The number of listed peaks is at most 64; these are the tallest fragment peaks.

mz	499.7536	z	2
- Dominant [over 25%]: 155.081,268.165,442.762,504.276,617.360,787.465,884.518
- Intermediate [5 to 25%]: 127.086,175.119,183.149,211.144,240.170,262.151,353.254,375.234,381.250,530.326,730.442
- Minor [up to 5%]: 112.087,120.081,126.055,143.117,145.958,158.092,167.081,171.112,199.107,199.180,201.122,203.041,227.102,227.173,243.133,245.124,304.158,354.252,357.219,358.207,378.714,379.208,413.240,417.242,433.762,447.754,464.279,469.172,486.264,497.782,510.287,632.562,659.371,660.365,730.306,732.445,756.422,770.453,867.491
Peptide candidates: {"(-17.03)-QMPEIIER": "90%"}
PTMs: cyclisation to pyroglutamate on the N-terminus | Calculated mass: 997.4903 Da | Matched intensity: 7% | Backbone bonds with an ion: 6 of 7 | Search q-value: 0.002
Identified fragments: 112.09 [Imm-R-NH3], 158.09 [y1-NH3], 175.12 [y1], 304.16 [y2], 378.71 [y6^2+], 417.24 [y3], 469.17 [b4], 530.33 [y4], 659.37 [y5], 756.42 [y6]

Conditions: The digest was prepared with trypsin. Setup: Q Exactive, HCD.